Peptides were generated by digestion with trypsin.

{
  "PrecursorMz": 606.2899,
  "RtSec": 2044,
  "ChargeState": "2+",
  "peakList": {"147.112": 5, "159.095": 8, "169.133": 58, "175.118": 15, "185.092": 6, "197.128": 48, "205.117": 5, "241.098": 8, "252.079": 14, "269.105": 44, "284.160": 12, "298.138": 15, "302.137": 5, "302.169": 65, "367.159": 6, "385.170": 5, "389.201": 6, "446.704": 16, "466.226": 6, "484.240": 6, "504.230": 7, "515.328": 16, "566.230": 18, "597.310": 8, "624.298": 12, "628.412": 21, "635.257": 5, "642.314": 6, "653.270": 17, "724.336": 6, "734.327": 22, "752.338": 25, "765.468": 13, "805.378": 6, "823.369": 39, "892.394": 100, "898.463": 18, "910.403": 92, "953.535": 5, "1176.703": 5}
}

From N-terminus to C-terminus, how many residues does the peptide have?
Length: 12 residues.

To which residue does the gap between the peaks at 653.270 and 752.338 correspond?
The gap comes to 99.068. The residue that fits is valine (V), residue mass 99.068.

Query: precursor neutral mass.
By the relation M = (m/z − 1.00728) × 2, M is 1210.565 Da.

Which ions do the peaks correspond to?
[(205.117, "y(2)"), (302.169, "y(3)"), (389.201, "y(4)"), (269.105, "b(2)"), (566.230, "b(5)"), (653.270, "b(6)"), (752.338, "b(7)"), (823.369, "b(8)"), (910.403, "b(9)"), (504.230, "b(10)(2+)"), (284.160, "y(3)-H2O"), (635.257, "b(6)-H2O"), (734.327, "b(7)-H2O"), (892.394, "b(9)-H2O"), (446.704, "b(9)-H2O(2+)"), (724.336, "a(7)"), (169.133, "int. PV-CO"), (185.092, "int. SP"), (197.128, "int. PV"), (298.138, "int. PAE"), (385.170, "int. PAES"), (484.240, "int. PAESV")]

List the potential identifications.
#1 MHPAESVASPVS (99%)

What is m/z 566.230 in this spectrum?
It is b(5) at m/z 566.230: the first 5 residues (MHPAE), charge 1+.

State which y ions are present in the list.
y2, y3 and y4.